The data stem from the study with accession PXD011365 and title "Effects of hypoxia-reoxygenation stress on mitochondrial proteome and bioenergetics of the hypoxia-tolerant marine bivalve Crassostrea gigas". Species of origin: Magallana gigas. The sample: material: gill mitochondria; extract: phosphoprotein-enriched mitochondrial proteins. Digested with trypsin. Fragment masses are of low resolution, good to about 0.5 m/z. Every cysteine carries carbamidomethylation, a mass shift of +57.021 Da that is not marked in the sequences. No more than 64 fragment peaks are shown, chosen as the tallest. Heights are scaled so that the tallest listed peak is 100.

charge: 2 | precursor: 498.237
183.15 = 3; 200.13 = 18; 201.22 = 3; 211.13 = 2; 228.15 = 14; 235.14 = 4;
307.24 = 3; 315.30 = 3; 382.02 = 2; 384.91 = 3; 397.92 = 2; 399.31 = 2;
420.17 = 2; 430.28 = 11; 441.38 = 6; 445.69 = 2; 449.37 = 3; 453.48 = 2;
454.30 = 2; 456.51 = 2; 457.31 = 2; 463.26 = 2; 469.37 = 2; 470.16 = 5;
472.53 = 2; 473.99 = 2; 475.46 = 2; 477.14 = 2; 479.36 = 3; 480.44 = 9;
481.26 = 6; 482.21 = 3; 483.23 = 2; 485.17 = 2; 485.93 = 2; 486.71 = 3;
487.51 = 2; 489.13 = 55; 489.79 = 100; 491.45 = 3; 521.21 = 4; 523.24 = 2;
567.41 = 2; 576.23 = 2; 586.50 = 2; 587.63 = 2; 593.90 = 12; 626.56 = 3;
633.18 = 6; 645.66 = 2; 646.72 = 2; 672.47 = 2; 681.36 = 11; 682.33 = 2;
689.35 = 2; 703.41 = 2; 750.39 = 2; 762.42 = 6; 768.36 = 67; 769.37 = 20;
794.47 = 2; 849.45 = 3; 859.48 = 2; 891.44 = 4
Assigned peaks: 307.24 -> y2 +CK, 521.21 -> y4 +TI, 681.36 -> y5 +C, 768.36 -> y6 +S, 441.38 -> y7(2+) +L, 228.15 -> b2 +NL, 315.30 -> b3 +S, 849.45 -> b7, 200.13 -> a2, 489.13 -> parent-18(2+), 682.33 -> y5 iso1, 769.37 -> y6 iso1
First choice: NLSCTICK [99%]
Theoretical neutral mass: 994.4576 Da
Matched intensity: 45%
Bonds covered: 6 of 7
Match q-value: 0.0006